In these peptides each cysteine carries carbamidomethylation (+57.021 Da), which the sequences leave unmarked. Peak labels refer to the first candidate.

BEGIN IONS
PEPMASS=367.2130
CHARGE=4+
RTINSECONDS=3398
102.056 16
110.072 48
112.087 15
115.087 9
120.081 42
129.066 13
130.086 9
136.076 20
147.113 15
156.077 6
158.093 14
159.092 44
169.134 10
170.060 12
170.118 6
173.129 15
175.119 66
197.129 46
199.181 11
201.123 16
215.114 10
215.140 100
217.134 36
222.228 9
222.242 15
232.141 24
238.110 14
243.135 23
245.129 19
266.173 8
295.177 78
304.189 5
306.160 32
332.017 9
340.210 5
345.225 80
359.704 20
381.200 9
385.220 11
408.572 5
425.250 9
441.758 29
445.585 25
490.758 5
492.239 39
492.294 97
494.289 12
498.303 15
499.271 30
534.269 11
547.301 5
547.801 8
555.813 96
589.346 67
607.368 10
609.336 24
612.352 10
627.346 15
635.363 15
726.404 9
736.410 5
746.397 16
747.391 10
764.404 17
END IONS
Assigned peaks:
- immonium E, 102.056
- immonium H, 110.072
- immonium R-NH3, 112.087
- immonium F, 120.081
- y1-NH3, 158.093
- y1, 175.119
- y2-NH3, 215.114
- a2, 215.140
- internal PF-CO, 217.134
- y2, 232.141
- b2, 243.135
- internal PF, 245.129
- y5^2+, 295.177
- y3, 345.225
- internal LDR, 385.220
- y10^3+, 408.572
- y7^2+, 441.758
- y8-NH3^2+, 490.758
- y4, 492.294
- internal ILDR, 498.303
- y8^2+, 499.271
- y9-NH3^2+, 547.301
- y9^2+, 555.813
- y5, 589.346
- b10-NH3^2+, 609.336
- y10^2+, 612.352
- y6, 726.404
Peptide: IEILDRHPFLGR (confidence 0.99)
Molecular formula: C67H108N20O17; Mass error: +1.9 ppm; Measured neutral mass: 1464.823 Da; Residues the ladder does not order: I1-E2

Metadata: The sample was taken from Homo sapiens. Experimental condition: material: kidney tissue; method: LC-MS/MS, Q Exactive HF. Ions fragmented via HCD.